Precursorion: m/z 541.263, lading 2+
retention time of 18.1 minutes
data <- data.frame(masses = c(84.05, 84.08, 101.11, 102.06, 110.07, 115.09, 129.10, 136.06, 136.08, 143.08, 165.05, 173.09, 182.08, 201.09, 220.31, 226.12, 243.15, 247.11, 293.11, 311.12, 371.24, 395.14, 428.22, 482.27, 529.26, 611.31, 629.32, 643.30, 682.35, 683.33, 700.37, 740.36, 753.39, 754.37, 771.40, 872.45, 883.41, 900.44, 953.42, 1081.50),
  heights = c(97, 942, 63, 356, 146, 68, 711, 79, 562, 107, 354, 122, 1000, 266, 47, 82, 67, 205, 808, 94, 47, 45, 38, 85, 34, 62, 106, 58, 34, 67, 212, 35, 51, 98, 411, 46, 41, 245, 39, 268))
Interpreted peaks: y_1 +Y (182.08), y_2 +E (311.12), y_8 (953.42), b_2 +KN (243.15), b_3 +K (371.24), b_5 +EE (629.32), b_6 +A (700.37), b_7 +A (771.40), b_8 +E (900.44), y_2-H2O (293.11), b_2-NH3 (226.12), b_4-H2O (482.27), b_5-H2O (611.31), b_6-H2O (682.35), b_6-NH3 (683.33), b_7-H2O (753.39), b_7-NH3 (754.37), b_8-NH3 (883.41), a_1 (101.11), a_8 (872.45), internal AA-CO (115.09), internal AA (143.08), internal EA-CO (173.09), internal EA (201.09), imm. E-H2O (84.05), imm. K-NH3 (84.08), imm. E (102.06), imm. Y (136.08)
Shortlist:
- KNKEEAAEY - 0.99
Modified residues: none
Calculated mass: 1080.5088 Da
Intensity explained: 75%
Backbone bonds with an ion: 7 of 8
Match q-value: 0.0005
Protein match: Small ribosomal subunit protein eS6 (RPS6, P62753)
Position in protein: 201-209
Order not fixed by the main ion series: none

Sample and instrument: The sample comes from Homo sapiens. Recorded for this sample: extract: MHC class I immunoprecipitated peptides. The peptides under study were measured in the absence of a protease digestion step. The measurements were made on orbitrap.